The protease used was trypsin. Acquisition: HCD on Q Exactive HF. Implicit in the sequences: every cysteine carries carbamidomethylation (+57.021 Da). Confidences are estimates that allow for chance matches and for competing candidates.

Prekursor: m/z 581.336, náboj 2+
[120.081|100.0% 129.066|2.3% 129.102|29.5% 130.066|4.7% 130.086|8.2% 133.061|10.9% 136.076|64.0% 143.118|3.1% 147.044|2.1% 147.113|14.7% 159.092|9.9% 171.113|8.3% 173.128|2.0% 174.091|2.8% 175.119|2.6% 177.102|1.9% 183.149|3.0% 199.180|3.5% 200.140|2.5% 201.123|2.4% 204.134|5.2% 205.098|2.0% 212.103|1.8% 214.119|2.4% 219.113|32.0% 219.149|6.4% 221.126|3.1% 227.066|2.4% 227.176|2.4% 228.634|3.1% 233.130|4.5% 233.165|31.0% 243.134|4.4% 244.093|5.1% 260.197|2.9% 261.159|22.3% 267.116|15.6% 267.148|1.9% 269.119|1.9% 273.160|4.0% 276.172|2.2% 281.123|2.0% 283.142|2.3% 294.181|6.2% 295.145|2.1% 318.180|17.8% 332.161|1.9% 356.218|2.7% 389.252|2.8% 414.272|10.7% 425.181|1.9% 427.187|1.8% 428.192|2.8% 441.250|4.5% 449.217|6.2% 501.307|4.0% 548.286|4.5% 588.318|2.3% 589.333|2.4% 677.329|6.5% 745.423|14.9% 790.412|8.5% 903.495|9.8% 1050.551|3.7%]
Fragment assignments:
120.081	imm. F
129.102	y1-H2O
130.086	y1-NH3
143.118	a2
147.113	y1
171.113	b2
204.134	y2
318.180	b3
332.161	int PFS
414.272	y4
501.307	y5
745.423	y7
Putative peptide: IGFVPFSPLGK, high
Elemental formula: C58H88N12O13; Calculated monoisotopic mass: 1160.6594 Da; Explained intensity: 39%; Backbone bonds with an ion: 7 of 10; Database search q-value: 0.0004; Residues whose order the peaks leave open: I1-G2, P5-F6, P8-L9
Likely also present: IFILEVMGNK [z=2] - b2 261.159, y4 449.217, y5 548.286, y6 677.329, y7 790.412, b8 903.495